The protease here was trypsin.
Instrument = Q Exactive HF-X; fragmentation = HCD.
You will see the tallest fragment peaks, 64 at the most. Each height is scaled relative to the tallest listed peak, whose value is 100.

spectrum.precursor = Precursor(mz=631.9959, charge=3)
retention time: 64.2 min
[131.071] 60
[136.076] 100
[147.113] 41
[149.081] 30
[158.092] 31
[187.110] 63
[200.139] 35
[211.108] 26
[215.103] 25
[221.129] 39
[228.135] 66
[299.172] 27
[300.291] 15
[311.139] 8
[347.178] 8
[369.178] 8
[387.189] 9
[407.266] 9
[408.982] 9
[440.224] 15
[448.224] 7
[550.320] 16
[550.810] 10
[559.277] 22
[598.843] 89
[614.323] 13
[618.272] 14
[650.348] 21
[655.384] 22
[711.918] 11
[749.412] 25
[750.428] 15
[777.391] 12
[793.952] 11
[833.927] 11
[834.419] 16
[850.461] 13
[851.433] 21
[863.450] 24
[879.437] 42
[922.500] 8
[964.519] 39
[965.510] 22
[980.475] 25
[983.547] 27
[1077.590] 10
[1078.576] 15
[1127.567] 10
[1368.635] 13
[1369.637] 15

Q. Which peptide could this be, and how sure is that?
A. {"INIGKDFNENVNEFIK": "firm"}

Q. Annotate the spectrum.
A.
ion	m/z
y1+	147.113
a2+	200.139
b2-NH3+	211.108
b2+	228.135
y3+	407.266
y5+	650.348
y6+	749.412
y13++	777.391
y14++	833.927
y7+	863.450
b10-H2O+	1127.567
y11+	1368.635
y11+ iso1	1369.637

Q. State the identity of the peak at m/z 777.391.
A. Assignment for m/z 777.391: y13++, i.e. the last 13 residues (GKDFNENVNEFIK), charge 2+.

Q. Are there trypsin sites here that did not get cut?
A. Total missed: 1 (after K5).